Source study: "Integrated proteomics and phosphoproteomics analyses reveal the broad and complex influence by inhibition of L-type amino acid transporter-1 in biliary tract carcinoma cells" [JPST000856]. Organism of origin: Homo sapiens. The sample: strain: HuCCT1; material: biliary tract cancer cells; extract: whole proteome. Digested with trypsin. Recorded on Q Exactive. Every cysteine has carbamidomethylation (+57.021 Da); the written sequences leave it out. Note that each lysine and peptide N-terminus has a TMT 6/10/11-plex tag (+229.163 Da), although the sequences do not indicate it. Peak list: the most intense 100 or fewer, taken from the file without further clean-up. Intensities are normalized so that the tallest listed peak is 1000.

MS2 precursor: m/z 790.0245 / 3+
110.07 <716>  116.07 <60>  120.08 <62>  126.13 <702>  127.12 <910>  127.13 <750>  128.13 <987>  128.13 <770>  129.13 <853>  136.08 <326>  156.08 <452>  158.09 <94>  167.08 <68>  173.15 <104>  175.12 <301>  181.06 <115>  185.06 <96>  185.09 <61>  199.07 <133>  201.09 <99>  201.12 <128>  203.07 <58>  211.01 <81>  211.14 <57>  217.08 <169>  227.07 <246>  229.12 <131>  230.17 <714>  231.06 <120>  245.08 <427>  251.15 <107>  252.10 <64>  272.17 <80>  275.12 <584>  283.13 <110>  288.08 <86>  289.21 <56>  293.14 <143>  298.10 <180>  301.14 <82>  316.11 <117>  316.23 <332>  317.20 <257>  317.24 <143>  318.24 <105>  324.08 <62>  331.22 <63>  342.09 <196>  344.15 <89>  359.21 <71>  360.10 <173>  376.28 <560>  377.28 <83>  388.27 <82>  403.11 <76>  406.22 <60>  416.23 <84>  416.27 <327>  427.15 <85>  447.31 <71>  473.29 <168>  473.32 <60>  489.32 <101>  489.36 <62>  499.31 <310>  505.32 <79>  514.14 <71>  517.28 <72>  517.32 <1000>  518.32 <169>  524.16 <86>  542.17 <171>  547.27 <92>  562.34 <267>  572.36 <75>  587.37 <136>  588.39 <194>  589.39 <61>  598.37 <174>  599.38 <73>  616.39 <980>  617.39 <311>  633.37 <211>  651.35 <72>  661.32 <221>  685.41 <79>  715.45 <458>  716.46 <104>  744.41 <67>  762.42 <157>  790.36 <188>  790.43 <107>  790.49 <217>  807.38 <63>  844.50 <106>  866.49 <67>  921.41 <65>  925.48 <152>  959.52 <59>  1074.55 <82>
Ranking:
1) SVTVVEDDEDEDGDDLLHH	99%
Modified residues: only the fixed ones
Monoisotopic mass: 2367.0553 Da
Intensity explained: 62%
Source protein: Prelamin-A/C (LMNA, P02545)
Protein's organism: Homo sapiens
Measured neutral mass: 2367.052 Da
Residues whose order the peaks leave open: E9-E11, D12-L16
Ions assigned: 517.32 is b3, 128.13 is reporter, 616.39 is b4, 127.12 is reporter, 129.13 is reporter, 128.13 is reporter, 127.13 is reporter, 110.07 is Imm-H, 230.17 is cleaved tag, 126.13 is reporter, 275.12 is y2-H2O, 715.45 is b5, 156.08 is y1, 416.27 is b2, 617.39 is b4 13C, 499.31 is b3-H2O, 317.20 is b1, 342.09 is int(EDD-H2O), 588.39 is a4, 598.37 is b4-H2O, 360.10 is int(EDD), 518.32 is b3 13C, 293.14 is y2, 844.50 is b6, 716.46 is b5 13C, 489.32 is a3, 344.15 is int(VED), 288.08 is int(DGD), 1074.55 is b8, 388.27 is a2, 403.11 is int(DGDD), 599.38 is b4-H2O 13C, 921.41 is y8, 589.39 is a4 13C, 406.22 is y3, 959.52 is b7, 289.21 is a1